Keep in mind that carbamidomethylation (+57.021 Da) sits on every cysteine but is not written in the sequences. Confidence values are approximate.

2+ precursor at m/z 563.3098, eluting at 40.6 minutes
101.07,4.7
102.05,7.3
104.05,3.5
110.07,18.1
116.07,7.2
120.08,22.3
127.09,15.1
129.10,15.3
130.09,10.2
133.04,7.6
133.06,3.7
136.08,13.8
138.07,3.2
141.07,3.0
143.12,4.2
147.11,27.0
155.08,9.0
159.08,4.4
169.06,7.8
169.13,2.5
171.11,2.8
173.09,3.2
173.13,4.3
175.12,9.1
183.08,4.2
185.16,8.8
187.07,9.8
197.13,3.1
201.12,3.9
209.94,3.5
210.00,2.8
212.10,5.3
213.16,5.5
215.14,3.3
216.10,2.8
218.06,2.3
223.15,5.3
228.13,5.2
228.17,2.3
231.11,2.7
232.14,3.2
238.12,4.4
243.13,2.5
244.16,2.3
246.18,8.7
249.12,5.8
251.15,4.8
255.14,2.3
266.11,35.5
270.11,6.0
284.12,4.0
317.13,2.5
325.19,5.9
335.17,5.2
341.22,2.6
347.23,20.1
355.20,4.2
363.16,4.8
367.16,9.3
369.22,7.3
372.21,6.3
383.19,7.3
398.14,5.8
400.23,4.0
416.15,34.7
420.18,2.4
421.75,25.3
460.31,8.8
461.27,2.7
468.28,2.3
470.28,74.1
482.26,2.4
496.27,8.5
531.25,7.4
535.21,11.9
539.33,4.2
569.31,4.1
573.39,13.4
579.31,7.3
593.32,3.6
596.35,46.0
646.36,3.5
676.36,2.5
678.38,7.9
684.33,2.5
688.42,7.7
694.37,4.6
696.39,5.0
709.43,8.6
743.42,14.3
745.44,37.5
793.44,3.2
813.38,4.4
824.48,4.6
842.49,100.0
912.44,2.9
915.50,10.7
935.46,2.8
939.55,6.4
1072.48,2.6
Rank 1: EGPPGDILTVK
Certainty: 99%
Competing matches: n/a
Calculated mass: 1124.6077 Da
Explained intensity: 56%
Bonds covered: 9 of 10
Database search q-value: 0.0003
Neutral mass: 1124.605 Da
Peptide ends: one end was not made by the enzyme
Order taken from the database: E1-G2
Explained peaks:
- y1 +K, 147.11
- y2 +V, 246.18
- y3 +T, 347.23
- y4 +L, 460.31
- y5 +I, 573.39
- y6 +D, 688.42
- y7 +G, 745.44
- y8 +P, 842.49
- y8++, 421.75
- y9 +P, 939.55
- y9++, 470.28
- b2 +EG, 187.07
- b3 +P, 284.12
- y1-H2O, 129.10
- y1-NH3, 130.09
- y2-H2O, 228.17
- y8-H2O, 824.48
- y9-H2O++, 461.27
- b2-H2O, 169.06
- b3-H2O, 266.11
- b4-H2O, 363.16
- b5-H2O, 420.18
- b6-H2O, 535.21
- a1, 102.05
- a2, 159.08
- internal-GP-CO, 127.09
- internal-GP, 155.08
- internal-TV-CO, 173.13
- internal-LT-H2O, 197.13
- internal-TV, 201.12
- internal-LT, 215.14
- internal-PGD, 270.11
- internal-PPGD, 367.16
- internal-PGDI, 383.19
- internal-PGDIL, 496.27
- internal-PPGDIL, 593.32

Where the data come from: The biological source of the sample is Actinia fragacea. Recorded for this sample: extract: SDT buffer protein extract, trypsin digest. The protease used was trypsin. Instrument: Q Exactive HF (fragmentation by HCD).